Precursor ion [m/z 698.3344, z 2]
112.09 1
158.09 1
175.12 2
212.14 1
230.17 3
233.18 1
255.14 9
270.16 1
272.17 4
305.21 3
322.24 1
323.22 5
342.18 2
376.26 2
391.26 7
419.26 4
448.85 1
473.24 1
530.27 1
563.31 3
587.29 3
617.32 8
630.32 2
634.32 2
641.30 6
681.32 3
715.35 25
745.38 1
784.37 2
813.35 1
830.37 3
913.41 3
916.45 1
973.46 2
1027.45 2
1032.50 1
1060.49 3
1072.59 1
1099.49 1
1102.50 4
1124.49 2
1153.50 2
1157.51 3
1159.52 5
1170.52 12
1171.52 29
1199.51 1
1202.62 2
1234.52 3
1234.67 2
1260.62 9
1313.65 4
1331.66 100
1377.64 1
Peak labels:
175.12 y1 +R
272.17 y2 +P
473.24 y5 +GGS
530.27 y6 +G
587.29 y7 +G
715.35 y8 +Q
830.37 y9 +D
419.26 b1 +(+304.21)-N
681.32 b3 +M(+15.99)D
1124.49 b9
158.09 y1-NH3
255.14 y2-NH3
342.18 y3-NH3
813.35 y9-NH3
913.41 y10-CH4SO
617.32 b3-CH4SO
745.38 b4-CH4SO
973.46 b8-CH4SO
1060.49 b9-CH4SO
391.26 a1
112.09 immonium R-NH3
305.21 tag ion
Rank 1: (+304.21)-NM(+15.99)DQGGGGSPR [99%]
Chemical formula: C48[13C]7H91N17[15N]2O21S
Calculated monoisotopic mass: 1394.6533 Da
Explained intensity: 30%
From protein: Ubiquitin carboxyl-terminal hydrolase 24 (Usp24, B1AY13)
Position in protein: 1932-1942
Measured neutral mass: 1394.654 Da

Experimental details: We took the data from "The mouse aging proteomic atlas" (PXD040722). Origin (species): Mus musculus. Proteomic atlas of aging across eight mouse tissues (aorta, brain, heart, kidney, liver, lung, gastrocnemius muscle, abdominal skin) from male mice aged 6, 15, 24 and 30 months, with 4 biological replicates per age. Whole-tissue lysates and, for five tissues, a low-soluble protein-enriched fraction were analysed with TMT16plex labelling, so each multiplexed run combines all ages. Experimental condition: strain: C57BL/6J; genotype: wild type; mixed in run: ages 6, 15, 24 and 30 months. The proteins had been digested by trypsin. Instrument | Orbitrap Fusion Lumos.